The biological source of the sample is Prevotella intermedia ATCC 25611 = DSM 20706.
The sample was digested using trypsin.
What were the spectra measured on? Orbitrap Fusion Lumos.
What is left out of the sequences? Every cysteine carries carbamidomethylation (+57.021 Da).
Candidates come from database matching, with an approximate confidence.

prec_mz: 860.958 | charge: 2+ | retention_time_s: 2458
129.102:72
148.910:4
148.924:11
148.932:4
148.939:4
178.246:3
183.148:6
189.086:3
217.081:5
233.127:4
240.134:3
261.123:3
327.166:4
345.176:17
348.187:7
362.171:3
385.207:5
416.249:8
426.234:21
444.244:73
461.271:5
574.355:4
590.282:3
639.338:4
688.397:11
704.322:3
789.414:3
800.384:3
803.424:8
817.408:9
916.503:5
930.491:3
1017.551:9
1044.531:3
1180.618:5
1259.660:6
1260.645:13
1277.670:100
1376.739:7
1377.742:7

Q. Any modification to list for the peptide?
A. No.

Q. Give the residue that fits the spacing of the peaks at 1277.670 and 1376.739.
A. With a residue mass of 99.068, valine (V) matches the gap of 99.069.

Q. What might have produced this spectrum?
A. SEKVPYTLDNLLNSK (99%)

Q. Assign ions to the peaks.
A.
y1-H2O	129.102
a2	189.086
b2	217.081
int(PY-CO)	233.127
int(PY)	261.123
b3-H2O	327.166
b3	345.176
y3	348.187
int(PYT)	362.171
a4	416.249
b4-H2O	426.234
b4	444.244
y4	461.271
y5	574.355
int(PYTLD)	590.282
y11²⁺	639.338
y6	688.397
int(PYTLDN)	704.322
y7	803.424
y8	916.503
y9	1017.551
y10	1180.618
y11-H2O	1259.660
b11	1260.645
y11	1277.670
y12	1376.739
y12+i	1377.742

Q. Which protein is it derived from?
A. Peptidase M16 (CUC04_10990, A0A2G9IDH9), residues 774 to 788 (other genes whose proteins hold it: 13).

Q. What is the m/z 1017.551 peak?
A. The annotation at m/z 1017.551 is y9, which stands for the last 9 residues (TLDNLLNSK), charge 1+.

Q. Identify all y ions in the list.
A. y3, y4, y5, y6, y7, y8, y9, y10, y11 and y12.

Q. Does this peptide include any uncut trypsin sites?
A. missed=1; after K3.